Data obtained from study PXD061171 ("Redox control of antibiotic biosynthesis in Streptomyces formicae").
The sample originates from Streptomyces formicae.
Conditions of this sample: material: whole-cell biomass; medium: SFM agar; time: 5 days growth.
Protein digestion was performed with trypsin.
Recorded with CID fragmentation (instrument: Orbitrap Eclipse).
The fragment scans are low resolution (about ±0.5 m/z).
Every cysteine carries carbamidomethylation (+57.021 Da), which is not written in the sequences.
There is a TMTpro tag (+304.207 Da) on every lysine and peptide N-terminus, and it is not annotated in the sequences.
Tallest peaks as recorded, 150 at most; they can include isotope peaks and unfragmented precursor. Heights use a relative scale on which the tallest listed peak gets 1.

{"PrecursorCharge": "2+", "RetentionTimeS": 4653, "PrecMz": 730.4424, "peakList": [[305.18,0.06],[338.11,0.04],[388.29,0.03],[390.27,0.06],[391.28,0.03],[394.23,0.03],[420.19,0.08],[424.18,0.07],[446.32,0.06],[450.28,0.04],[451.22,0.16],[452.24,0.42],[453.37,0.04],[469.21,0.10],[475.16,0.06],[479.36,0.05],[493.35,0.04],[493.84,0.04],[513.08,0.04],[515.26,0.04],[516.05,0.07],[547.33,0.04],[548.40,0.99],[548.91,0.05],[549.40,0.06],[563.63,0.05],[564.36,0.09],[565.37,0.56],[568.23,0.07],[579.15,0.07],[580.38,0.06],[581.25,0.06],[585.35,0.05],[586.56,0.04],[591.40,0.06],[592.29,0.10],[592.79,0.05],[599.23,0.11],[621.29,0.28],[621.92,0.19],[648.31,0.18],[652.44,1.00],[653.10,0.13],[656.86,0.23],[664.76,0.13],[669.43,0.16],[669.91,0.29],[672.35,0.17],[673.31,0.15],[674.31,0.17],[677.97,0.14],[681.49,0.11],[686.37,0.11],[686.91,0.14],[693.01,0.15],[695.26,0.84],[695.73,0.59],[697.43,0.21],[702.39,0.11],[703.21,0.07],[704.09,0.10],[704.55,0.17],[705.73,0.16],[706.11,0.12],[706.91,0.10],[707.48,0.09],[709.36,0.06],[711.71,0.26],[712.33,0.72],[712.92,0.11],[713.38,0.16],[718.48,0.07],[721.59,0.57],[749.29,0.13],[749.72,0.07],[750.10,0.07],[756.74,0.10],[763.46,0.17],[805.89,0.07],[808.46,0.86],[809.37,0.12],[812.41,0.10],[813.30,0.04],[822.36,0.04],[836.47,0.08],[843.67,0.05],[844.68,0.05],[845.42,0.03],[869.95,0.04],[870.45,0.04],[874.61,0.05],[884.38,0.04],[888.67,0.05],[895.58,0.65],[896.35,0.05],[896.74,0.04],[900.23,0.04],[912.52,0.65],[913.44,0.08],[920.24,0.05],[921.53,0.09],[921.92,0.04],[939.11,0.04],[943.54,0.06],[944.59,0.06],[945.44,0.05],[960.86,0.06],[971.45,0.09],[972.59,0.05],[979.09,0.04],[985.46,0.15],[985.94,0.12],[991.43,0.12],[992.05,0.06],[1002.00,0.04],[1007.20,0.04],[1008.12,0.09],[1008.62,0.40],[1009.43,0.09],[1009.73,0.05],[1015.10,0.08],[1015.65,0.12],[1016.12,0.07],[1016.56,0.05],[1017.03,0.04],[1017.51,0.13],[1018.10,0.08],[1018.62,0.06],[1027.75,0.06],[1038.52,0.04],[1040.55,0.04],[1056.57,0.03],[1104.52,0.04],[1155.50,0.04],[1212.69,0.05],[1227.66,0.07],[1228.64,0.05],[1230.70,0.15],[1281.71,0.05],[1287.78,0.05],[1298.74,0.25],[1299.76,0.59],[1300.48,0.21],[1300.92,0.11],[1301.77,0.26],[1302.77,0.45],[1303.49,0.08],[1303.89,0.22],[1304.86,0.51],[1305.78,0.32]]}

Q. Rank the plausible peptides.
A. FLSPYPK, 99%

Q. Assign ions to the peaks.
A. y1 (451.22), b1 (452.24), b1 iso1 (453.37), b2-H2O (547.33), y2 (548.40), b2 (565.37), b3 (652.44), p-H2O++ (721.59), y4 (808.46), y4 iso1 (809.37), y5 (895.58), b5 (912.52), b5 iso1 (913.44), y6 (1008.62), y6 iso1 (1009.43)

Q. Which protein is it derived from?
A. Uncharacterized protein (KY5_1815c, A0A291Q5S4), residues 35 to 41.

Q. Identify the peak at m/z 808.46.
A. The peak at m/z 808.46 is assigned to y4, which represents the last 4 residues (PYPK), charge 1+.